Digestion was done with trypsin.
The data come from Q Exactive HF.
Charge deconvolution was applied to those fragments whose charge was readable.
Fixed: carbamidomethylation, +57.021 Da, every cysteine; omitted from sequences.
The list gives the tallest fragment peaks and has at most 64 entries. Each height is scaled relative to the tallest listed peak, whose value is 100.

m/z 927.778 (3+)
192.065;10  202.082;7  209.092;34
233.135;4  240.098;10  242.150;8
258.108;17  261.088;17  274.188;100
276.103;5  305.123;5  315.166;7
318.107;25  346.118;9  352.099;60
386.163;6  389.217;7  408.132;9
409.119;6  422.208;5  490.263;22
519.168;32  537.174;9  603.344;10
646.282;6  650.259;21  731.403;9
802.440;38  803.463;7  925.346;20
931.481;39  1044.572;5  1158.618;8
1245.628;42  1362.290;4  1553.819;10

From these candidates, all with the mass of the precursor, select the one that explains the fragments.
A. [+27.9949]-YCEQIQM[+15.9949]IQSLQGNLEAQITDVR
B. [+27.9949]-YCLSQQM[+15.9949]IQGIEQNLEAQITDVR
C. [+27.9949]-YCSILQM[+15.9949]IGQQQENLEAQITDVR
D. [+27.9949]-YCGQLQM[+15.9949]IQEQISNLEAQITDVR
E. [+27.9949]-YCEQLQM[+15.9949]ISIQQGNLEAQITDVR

[+27.9949]-YCGQLQM[+15.9949]IQEQISNLEAQITDVR, candidate D.

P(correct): 85%
Peaks accounted for: 274.188 y2+, 352.099 b2+, 1245.628 y11+, 931.481 y8+, 802.440 y7+, 519.168 b4-H2O+, 490.263 y4+, 650.259 b5+, 925.346 b7+, 258.108 int QE, 240.098 int QE-H2O, 192.065 b1+, 603.344 y5+, 731.403 y6+, 537.174 b4+, 346.118 int CGQ, 242.150 int QL, 1158.618 y10+, 389.217 y3+, 202.082 int SN, 315.166 int ISN, 409.119 b3+, 1044.572 y9+, 276.103 int QM[+15.9949]